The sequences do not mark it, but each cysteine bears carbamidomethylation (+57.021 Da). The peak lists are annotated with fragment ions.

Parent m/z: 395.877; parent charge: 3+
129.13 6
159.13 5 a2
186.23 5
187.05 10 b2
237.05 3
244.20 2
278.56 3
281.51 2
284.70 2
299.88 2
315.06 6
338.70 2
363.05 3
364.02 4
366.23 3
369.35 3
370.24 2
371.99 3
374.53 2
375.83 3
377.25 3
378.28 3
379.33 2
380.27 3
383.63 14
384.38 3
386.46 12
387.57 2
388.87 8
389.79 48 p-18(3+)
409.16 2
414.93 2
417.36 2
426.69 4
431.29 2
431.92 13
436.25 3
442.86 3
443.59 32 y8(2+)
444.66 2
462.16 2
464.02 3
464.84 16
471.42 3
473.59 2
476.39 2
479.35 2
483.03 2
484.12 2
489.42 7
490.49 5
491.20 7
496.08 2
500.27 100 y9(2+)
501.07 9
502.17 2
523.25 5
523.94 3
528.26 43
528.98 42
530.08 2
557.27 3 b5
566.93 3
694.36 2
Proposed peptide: DAIKEADQAPK [probable, 95%]
Formula: C50H84N14O19
Matched intensity: 39%
From protein: Pyruvate dehydrogenase E1 component subunit alpha (C8U37_101217, A0A2T5IRE5)
Location: 328-338
Organism: Trichococcus patagoniensis

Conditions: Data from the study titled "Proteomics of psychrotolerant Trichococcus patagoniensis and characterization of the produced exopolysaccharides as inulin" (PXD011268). The biological source of the sample is Trichococcus patagoniensis. Recorded for this sample: strain: DSM 18806T; material: cells; treatment: growth at 0 °C; extract: French press lysate, in-gel tryptic digest; fraction: gel slice c. Digestion was done with trypsin. Spectra from LTQ Orbitrap, fragmentation method CID. The fragment scans are low resolution (about ±0.5 m/z).